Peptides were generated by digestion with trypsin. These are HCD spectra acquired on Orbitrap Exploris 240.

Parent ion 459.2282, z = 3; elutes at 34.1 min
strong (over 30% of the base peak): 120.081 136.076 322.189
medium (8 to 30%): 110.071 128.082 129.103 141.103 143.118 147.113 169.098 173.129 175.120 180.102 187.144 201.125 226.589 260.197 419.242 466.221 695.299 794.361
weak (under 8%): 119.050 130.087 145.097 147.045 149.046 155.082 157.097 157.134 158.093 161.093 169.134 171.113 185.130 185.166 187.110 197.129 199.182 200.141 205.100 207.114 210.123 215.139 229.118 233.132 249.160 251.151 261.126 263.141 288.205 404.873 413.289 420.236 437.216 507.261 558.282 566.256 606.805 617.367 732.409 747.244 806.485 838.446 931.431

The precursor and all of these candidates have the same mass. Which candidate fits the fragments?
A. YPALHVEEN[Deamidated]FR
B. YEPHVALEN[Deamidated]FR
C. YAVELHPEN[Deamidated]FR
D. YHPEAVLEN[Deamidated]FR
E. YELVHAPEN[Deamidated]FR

A

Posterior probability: 0.99
Explained peaks:
y1 175.120
y2 322.189
y3 437.216
y4 566.256
y5 695.299
y6 794.361
y7 931.431
y7 2+ 466.221
y9 2+ 558.282
y10 2+ 606.805
y10 3+ 404.873
b2 261.126
y1-NH3 158.093
a2 233.132
PA-CO internal 141.103
AL-CO internal 157.134
PA internal 169.098
AL internal 185.130
VE-CO internal 201.125
VE internal 229.118
LH internal 251.151
PALH internal 419.242
imm(H) 110.071
imm(F) 120.081
imm(Y) 136.076